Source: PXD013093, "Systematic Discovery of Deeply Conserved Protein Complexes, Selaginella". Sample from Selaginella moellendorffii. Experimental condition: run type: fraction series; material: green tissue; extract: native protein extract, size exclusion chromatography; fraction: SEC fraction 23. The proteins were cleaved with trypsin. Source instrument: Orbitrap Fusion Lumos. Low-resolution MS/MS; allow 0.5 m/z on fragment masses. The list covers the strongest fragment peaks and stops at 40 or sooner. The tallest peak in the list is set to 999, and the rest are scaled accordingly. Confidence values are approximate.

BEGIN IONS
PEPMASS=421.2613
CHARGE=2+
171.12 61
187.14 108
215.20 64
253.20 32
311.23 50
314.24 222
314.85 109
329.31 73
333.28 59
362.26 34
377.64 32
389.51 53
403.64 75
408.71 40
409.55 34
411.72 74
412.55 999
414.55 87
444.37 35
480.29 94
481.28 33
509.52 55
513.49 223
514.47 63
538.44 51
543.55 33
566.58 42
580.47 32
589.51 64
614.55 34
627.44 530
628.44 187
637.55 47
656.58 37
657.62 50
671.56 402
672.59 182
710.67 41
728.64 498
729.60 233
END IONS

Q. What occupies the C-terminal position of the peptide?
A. K, lysine.

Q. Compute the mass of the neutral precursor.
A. First m/z − 1.00728, then × 2: 840.508 Da.

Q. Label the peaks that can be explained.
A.
m/z 412.55: prec-H2O++
m/z 728.64: y8
m/z 671.56: y7
m/z 729.60: y8 13C
m/z 513.49: y5
m/z 672.59: y7 13C
m/z 329.31: b4
m/z 514.47: y5 13C
m/z 311.23: b4-H2O
m/z 614.55: y6

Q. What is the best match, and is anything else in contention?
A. IGGTPGVLK
Probability: 98%